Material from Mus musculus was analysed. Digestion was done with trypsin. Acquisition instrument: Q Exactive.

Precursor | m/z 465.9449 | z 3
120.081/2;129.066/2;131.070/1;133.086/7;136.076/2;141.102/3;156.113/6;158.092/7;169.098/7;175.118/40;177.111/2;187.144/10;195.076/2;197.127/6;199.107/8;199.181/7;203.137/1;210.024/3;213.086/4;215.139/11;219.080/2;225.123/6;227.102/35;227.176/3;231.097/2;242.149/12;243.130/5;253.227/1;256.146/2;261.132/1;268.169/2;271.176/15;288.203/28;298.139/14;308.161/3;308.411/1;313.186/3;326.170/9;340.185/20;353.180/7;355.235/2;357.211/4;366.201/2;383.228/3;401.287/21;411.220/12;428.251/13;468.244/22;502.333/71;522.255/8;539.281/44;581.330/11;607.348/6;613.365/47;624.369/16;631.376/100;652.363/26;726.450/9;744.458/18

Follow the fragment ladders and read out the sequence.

The 3+ precursor ion, m/z 465.9449, has neutral mass 1394.813 Da.

Take water plus a proton (19.018) as the start and read the y series from the C-terminus:
y1 175.118: +156.100 = R
y2 288.203: +113.085 = L/I
y3 401.287: +113.084 = L/I
y4 502.333: +101.046 = T
y5 631.376: +129.043 = E
y6 744.458: +113.082 = L/I
Gap from the last y ion to MH+: 651.36 = a stretch of undetermined residues

b series, N-terminal residue first, counted from a proton (1.007):
b2 169.098: +168.091 = a gap that could be A + P
b3 298.139: +129.041 = E
b4 411.220: +113.081 = L/I
b5 539.281: +128.061 = Q
b6 652.363: +113.082 = L/I

Combined: {168.091}ELQLLETLLR. These steps give only the mass of each gap. L is written for L/I.

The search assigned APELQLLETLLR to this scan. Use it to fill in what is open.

- AP: calculated 168.090, observed 168.091
Peptide mass: 1394.813 Da (calculated).

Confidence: 99%
Annotation: 175.118 = y1; 288.203 = y2; 401.287 = y3; 502.333 = y4; 631.376 = y5; 744.458 = y6; 169.098 = b2; 298.139 = b3; 411.220 = b4; 539.281 = b5; 652.363 = b6; 158.092 = y1-NH3; 271.176 = y2-NH3; 613.365 = y5-H2O; 726.450 = y6-H2O; 522.255 = b5-NH3; 141.102 = a2; 383.228 = a4; 624.369 = a6; 187.144 = internal TL-CO; 197.127 = internal TL-H2O; 199.107 = internal PE-CO; 199.181 = internal LL-CO; 213.086 = internal ET-H2O; 215.139 = internal TL; 227.102 = internal PE; 227.176 = internal LL; 231.097 = internal ET; 242.149 = internal LQ; 340.185 = internal PEL; 355.235 = internal LQL; 468.244 = internal PELQ; 581.330 = internal PELQL